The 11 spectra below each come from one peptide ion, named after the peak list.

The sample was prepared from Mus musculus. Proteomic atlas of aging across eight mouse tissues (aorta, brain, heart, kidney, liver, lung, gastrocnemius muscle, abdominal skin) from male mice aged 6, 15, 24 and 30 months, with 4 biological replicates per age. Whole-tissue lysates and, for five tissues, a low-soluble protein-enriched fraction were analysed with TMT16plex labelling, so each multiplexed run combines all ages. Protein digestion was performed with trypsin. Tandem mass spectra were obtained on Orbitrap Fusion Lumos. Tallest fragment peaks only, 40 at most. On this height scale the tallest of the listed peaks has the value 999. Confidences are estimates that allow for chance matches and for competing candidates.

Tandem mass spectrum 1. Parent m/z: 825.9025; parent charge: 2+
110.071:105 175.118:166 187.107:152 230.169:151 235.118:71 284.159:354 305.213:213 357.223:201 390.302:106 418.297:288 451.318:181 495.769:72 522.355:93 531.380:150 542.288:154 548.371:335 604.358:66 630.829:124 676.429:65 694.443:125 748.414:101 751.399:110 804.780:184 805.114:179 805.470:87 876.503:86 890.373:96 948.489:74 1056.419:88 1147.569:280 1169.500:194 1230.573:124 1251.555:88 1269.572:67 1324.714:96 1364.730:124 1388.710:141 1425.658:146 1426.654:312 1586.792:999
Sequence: [+304.2071]-ILYSQC[+45.9877]GDVM[+15.9949]R 90%
Fragment matches: 175.118: y1; 305.213: cleaved tag; 357.223: y3-CH4SO; 390.302: a1; 418.297: b1; 531.380: b2; 676.429: b3-H2O; 694.443: b3; 1056.419: y9-CH4SO; 1169.500: y10-CH4SO; 1230.573: b8

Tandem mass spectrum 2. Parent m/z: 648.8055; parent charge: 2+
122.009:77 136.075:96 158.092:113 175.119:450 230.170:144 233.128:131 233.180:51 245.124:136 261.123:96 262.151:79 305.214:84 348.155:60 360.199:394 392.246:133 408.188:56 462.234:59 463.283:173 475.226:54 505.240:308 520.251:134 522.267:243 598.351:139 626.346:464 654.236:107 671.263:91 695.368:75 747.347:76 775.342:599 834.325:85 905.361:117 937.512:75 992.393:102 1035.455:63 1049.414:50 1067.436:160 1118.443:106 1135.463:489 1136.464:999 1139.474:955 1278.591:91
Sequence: [+304.2071]-SAYC[+45.9877]PYSR 90%
Fragment matches: 136.075: immonium Y; 158.092: y1-NH3; 175.119: y1; 233.128: internal-PY-CO; 245.124: y2-NH3; 261.123: internal-PY; 262.151: y2; 305.214: cleaved tag; 348.155: internal-PYS; 392.246: b1; 408.188: y3-NH3; 463.283: b2; 505.240: y4-NH3; 522.267: y4; 598.351: a3; 626.346: b3; 654.236: y5-NH3; 671.263: y5; 747.347: a4; 775.342: b4; 834.325: y6; 905.361: y7; 1035.455: b6

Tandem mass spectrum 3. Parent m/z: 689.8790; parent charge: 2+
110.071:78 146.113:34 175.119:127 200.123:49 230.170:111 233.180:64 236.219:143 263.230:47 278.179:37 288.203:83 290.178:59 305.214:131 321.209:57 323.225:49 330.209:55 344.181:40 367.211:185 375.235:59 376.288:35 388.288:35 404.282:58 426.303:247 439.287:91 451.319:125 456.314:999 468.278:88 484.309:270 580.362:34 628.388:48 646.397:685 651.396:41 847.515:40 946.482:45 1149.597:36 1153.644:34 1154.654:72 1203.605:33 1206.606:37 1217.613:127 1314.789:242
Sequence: (+304.21)-QEELAESLR 90%
Fragment matches: 175.119: y1; 288.203: y2; 305.214: cleaved tag; 375.235: y3; 946.482: y8

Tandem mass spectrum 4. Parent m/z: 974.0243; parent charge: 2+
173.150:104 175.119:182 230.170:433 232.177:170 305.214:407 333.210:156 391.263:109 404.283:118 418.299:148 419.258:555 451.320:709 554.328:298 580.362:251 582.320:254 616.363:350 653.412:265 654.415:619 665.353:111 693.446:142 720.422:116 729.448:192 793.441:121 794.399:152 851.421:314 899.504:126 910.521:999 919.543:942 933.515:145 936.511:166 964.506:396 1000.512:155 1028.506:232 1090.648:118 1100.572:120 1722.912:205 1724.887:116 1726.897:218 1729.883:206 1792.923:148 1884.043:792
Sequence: (+304.21)-NYM(+15.99)EGLPELEK(+304.21) 99%
Fragment matches: 305.214: cleaved tag; 391.263: a1; 419.258: b1; 451.320: y1; 554.328: a2; 580.362: y2; 582.320: b2; 693.446: y3; 794.399: b4-CH4SO; 851.421: b5-CH4SO; 919.543: y5; 964.506: b6-CH4SO; 1000.512: a6; 1028.506: b6

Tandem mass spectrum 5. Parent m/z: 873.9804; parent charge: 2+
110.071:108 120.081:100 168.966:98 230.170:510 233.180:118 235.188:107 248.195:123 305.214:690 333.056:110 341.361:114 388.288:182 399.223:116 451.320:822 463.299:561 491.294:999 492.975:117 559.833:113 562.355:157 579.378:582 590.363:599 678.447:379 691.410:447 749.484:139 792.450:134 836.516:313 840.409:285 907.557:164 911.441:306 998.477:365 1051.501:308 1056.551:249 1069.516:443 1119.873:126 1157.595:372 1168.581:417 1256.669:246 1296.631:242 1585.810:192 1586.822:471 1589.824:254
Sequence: [+304.2071]-WVTC[+45.9877]ASAVQK[+304.2071] 90%
Fragment matches: 305.214: cleaved tag; 451.320: y1; 463.299: a1; 491.294: b1; 562.355: y2-NH3; 579.378: y2; 590.363: b2; 678.447: y3; 691.410: b3; 749.484: y4; 836.516: y5; 840.409: b4; 907.557: y6; 911.441: b5; 998.477: b6; 1051.501: b7-H2O; 1056.551: y7; 1069.516: b7; 1157.595: y8; 1168.581: b8; 1256.669: y9; 1296.631: b9

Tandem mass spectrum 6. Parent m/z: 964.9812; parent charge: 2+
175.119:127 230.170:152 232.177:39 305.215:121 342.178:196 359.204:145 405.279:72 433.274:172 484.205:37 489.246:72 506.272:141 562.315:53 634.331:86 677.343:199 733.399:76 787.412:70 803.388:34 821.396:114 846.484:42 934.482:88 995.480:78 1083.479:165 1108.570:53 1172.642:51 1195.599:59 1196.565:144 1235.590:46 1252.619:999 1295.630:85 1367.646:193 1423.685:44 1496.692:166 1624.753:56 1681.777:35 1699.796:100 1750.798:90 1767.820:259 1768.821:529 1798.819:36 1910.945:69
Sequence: [+304.2071]-QEDGSLC[+45.9877]LVQFPSR 90%
Fragment matches: 175.119: y1; 305.215: cleaved tag; 342.178: y3-NH3; 359.204: y3; 405.279: a1; 433.274: b1; 489.246: y4-NH3; 506.272: y4; 562.315: b2; 634.331: y5; 677.343: b3; 733.399: y6; 803.388: b5-H2O; 821.396: b5; 846.484: y7; 934.482: b6; 995.480: y8; 1083.479: b7; 1108.570: y9; 1195.599: y10; 1196.565: b8; 1235.590: y11-NH3; 1252.619: y11; 1295.630: b9; 1367.646: y12; 1423.685: b10; 1496.692: y13

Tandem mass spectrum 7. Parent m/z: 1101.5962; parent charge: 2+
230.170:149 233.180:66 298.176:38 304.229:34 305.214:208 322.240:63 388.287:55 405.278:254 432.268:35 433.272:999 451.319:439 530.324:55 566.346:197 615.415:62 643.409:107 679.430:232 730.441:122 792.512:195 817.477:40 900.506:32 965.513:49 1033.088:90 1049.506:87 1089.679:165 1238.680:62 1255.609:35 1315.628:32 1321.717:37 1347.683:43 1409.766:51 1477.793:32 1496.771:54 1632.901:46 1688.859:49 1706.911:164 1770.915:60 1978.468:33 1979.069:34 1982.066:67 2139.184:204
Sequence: [+304.2071]-QPLSSM[+15.9949]C[+45.9877]PSIILDK[+304.2071] 90%
Fragment matches: 298.176: internal-PLS; 305.214: cleaved tag; 405.278: a1; 433.272: b1; 451.319: y1; 530.324: b2; 566.346: y2; 615.415: a3; 643.409: b3; 679.430: y3; 730.441: b4; 792.512: y4; 817.477: b5; 900.506: b6-CH4SO; 1049.506: b7-CH4SO; 1089.679: y7; 1238.680: y8; 1321.717: y9-CH4SO

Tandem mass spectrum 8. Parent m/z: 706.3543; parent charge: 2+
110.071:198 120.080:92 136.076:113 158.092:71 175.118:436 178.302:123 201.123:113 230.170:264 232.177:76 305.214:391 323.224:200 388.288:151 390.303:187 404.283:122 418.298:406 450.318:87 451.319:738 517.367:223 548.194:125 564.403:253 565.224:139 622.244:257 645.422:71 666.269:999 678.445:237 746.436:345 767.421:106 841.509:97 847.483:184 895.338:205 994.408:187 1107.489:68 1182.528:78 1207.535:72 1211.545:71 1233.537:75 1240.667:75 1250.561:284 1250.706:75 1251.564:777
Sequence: [+304.2071]-LVGGDTPC[+45.9877]SGR 90%
Fragment matches: 158.092: y1-NH3; 175.118: y1; 305.214: cleaved tag; 390.303: a1; 418.298: b1; 517.367: b2; 548.194: y5-NH3; 565.224: y5; 666.269: y6; 746.436: b5; 847.483: b6; 895.338: y9; 994.408: y10

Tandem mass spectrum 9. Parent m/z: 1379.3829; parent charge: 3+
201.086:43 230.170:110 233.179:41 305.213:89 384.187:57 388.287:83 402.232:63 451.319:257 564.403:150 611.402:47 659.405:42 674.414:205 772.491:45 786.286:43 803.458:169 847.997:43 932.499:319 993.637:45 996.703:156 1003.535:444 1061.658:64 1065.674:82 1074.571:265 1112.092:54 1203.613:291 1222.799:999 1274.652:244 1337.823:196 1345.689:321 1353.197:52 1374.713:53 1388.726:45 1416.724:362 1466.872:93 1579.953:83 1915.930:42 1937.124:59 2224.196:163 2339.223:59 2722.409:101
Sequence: (+42.01)-AQK(+304.21)EEAAEAAAPASQNGDDLENLEDPEK(+304.21)LK(+304.21) 99%
Fragment matches: 201.086: internal-EA; 305.213: cleaved tag; 384.187: internal-PASQ; 402.232: b4++; 451.319: y1; 564.403: y2; 659.405: internal-PEK(+304.21); 674.414: b3; 772.491: internal-PEK(+304.21)L; 803.458: b4; 932.499: b5; 996.703: y3; 1003.535: b6; 1074.571: b7; 1112.092: y14++; 1203.613: b8; 1222.799: y5; 1274.652: b9; 1337.823: y6; 1345.689: b10; 1388.726: a11; 1416.724: b11; 1466.872: y7; 1579.953: y8

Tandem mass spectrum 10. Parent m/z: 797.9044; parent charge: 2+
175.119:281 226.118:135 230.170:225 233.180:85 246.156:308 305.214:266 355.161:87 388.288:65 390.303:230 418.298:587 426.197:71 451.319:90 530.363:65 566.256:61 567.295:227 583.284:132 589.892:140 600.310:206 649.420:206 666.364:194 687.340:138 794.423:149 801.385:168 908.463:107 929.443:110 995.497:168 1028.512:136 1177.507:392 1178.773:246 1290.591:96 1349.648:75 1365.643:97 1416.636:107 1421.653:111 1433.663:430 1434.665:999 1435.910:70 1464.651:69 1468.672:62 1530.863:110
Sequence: [+304.2071]-LC[+45.9877]VQNSPQEAR 90%
Fragment matches: 175.119: y1; 226.118: internal-PQ; 246.156: y2; 305.214: cleaved tag; 355.161: internal-PQE; 390.303: a1; 418.298: b1; 426.197: internal-PQEA; 567.295: b2; 583.284: y5-NH3; 600.310: y5; 666.364: b3; 687.340: y6; 794.423: b4; 801.385: y7; 908.463: b5; 929.443: y8; 995.497: b6; 1028.512: y9; 1177.507: y10; 1349.648: b9

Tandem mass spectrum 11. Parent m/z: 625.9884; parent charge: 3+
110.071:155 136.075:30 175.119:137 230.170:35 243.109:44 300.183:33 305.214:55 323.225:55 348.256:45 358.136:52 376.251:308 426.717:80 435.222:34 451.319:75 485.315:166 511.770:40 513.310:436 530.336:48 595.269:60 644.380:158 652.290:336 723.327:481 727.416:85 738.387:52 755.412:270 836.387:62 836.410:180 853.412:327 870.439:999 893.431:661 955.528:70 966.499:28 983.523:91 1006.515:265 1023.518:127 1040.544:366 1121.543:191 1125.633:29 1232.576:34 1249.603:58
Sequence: [+304.2071]-AHNQDLGLAGSC[+45.9877]LAR 90%
Fragment matches: 110.071: immonium H; 175.119: y1; 243.109: internal-NQ; 305.214: cleaved tag; 348.256: a1; 358.136: internal-NQD; 376.251: b1; 426.717: b5-H2O++; 485.315: a2; 511.770: b7-H2O++; 513.310: b2; 595.269: y5; 652.290: y6; 723.327: y7; 727.416: a4; 738.387: b4-NH3; 755.412: b4; 836.410: y8; 853.412: b5-NH3; 870.439: b5; 893.431: y9; 955.528: a6; 966.499: b6-NH3; 983.523: b6; 1006.515: y10; 1023.518: b7-NH3; 1040.544: b7; 1121.543: y11; 1232.576: y12-NH3; 1249.603: y12